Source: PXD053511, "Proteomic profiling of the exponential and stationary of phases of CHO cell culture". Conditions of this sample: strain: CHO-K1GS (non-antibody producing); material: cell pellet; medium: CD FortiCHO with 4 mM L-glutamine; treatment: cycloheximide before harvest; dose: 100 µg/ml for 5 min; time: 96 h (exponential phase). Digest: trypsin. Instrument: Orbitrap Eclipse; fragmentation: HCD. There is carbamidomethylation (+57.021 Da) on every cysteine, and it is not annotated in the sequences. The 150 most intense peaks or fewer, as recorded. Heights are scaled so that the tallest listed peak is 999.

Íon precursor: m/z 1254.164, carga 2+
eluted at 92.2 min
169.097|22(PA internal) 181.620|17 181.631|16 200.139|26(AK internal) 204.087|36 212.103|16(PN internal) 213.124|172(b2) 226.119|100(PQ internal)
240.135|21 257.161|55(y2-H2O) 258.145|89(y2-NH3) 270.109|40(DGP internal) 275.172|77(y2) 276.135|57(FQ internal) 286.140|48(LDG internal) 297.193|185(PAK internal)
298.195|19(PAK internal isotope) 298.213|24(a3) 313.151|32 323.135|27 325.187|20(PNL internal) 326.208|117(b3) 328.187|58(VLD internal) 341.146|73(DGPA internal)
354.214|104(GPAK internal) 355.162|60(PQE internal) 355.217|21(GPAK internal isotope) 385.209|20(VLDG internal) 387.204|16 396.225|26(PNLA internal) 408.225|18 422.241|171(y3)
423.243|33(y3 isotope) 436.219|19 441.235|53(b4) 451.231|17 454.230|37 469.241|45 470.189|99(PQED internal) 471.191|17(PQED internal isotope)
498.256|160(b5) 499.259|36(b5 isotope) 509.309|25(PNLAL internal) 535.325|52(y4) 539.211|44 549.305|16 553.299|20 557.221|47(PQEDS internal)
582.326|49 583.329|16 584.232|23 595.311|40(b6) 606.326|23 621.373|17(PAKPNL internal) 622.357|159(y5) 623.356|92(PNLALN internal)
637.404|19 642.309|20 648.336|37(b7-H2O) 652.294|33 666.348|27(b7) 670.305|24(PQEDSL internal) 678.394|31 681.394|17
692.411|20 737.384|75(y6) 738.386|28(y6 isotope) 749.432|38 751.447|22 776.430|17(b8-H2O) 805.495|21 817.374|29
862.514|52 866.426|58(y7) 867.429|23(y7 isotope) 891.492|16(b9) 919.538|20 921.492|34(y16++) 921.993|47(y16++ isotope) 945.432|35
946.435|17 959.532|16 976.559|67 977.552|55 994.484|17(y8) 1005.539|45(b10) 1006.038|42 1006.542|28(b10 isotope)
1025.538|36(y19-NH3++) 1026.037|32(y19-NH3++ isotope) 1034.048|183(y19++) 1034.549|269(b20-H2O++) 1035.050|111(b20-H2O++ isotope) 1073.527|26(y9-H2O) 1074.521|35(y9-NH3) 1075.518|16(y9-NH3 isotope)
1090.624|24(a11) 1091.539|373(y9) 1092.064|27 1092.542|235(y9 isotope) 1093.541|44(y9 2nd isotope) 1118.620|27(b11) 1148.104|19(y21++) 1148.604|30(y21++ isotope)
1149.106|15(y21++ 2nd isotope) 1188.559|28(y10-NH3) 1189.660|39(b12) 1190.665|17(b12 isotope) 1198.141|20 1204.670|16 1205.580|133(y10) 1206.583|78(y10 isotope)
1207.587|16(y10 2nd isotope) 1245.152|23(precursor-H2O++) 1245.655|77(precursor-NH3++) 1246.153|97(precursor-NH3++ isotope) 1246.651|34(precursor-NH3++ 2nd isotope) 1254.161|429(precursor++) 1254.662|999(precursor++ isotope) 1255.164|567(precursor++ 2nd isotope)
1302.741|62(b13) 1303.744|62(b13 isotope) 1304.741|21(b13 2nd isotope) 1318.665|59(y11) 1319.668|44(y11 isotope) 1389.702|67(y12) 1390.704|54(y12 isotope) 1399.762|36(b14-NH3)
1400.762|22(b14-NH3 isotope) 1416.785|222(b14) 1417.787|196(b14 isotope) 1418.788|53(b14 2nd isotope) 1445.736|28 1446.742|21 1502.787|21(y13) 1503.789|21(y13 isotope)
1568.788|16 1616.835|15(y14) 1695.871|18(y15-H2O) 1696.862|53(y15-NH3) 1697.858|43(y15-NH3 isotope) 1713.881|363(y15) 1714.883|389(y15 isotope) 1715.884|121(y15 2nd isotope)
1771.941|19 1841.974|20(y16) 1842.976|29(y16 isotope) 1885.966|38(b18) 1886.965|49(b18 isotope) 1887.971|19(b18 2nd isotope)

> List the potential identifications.
1. [Acetyl]-AVLDGPAKPNLALNPQEDSLFQK | almost certain

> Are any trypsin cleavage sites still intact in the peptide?
It has none.

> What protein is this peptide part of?
MKI67 FHA domain-interacting nucleolar phosphoprotein (Nifk, G3H134), residues 2 to 24.